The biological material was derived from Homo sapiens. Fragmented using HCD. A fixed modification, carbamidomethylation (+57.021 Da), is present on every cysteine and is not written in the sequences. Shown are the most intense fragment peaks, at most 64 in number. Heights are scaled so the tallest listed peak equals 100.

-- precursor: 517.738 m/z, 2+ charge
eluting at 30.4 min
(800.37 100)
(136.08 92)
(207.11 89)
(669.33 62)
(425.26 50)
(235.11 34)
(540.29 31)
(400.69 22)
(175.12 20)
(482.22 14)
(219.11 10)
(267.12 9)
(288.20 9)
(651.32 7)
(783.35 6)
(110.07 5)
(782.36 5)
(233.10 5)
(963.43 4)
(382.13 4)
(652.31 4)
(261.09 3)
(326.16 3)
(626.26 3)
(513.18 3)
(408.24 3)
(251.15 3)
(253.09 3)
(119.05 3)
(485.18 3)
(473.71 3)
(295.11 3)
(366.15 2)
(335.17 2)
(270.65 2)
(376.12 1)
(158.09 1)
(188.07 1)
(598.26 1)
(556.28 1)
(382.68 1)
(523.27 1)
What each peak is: imm. H 110.07; imm. Y 136.08; y1-NH3 158.09; y1 175.12; a2 207.11; ME-CO internal 233.10; b2 235.11; HL internal 251.15; DH internal 253.09; ME internal 261.09; YM-CO internal 267.12; y4²⁺ 270.65; y2 288.20; YM internal 295.11; y5-H2O²⁺ 326.16; y5²⁺ 335.17; b3 366.15; MED internal 376.12; EDH internal 382.13; y6²⁺ 400.69; y3-NH3 408.24; y3 425.26; y7-NH3²⁺ 473.71; y7²⁺ 482.22; MEDH internal 513.18; y4-NH3 523.27; y4 540.29; y5-H2O 651.32; y5-NH3 652.31; y5 669.33; y6-H2O 782.36; y6-NH3 783.35; y6 800.37; y7 963.43
Candidate: AYMEDHLR (high)
Calculated mass: 1033.4651 Da | Explained intensity: 96% | Protein match: Receptor-type tyrosine-protein phosphatase-like N (PTPRN, Q16849) | Taxon: Homo sapiens | Precursor neutral mass: 1033.461 Da | Residues whose order the peaks leave open: none